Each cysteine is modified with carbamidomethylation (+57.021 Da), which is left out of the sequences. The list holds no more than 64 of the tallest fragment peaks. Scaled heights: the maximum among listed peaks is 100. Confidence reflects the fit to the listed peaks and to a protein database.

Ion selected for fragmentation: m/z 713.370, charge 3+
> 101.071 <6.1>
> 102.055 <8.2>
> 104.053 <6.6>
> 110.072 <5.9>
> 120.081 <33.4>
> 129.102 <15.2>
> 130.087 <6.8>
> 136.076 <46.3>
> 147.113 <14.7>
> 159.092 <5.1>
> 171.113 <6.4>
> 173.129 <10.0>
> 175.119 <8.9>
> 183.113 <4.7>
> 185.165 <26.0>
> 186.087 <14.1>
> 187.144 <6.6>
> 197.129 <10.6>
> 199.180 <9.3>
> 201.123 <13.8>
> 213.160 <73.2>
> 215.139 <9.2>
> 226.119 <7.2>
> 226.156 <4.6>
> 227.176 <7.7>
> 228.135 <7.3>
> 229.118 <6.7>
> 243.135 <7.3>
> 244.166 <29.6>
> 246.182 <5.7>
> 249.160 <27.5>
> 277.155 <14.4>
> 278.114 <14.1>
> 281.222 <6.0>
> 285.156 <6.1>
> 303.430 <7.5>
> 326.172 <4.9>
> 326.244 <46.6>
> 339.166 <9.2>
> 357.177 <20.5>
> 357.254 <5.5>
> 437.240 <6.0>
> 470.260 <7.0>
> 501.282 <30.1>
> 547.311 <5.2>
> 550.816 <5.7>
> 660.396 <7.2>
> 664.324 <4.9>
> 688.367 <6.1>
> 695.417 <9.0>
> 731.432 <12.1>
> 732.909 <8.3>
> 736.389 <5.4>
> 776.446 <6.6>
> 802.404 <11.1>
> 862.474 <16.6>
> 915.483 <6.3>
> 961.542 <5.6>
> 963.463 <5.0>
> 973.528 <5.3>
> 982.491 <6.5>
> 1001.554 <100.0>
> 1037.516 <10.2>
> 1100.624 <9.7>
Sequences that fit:
  GQVASCAPPLEILNGEINGAK - 90%
Modifications: only the fixed ones
Elemental formula: C91H152N26O31S
Bonds covered: 7 of 20
Protein: Complement factor H (Cfh, P06909)
Organism: Mus musculus
Precursor neutral mass: 2137.088 Da
Stretches of unproven order: G1-Q2, A4-A7, P8-I12, G15-A20
Ion assignments: 101.071 [immonium Q], 102.055 [immonium E], 129.102 [y_1-H2O], 130.087 [y_1-NH3], 147.113 [y_1], 186.087 [b_2], 201.123 [y_2-NH3], 285.156 [b_3], 339.166 [b_4-NH3], 688.367 [y_7], 732.909 [y_14 2+], 802.404 [y_8], 915.483 [y_9], 963.463 [b_10-H2O]

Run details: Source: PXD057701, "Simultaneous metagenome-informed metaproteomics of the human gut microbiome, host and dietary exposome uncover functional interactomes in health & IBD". Organisms in this study: Homo sapiens and Mus musculus. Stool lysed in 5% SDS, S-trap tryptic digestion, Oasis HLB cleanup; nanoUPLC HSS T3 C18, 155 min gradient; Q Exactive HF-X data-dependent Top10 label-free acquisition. Proteolysis was carried out with trypsin. The technique used to fragment the peptides was HCD.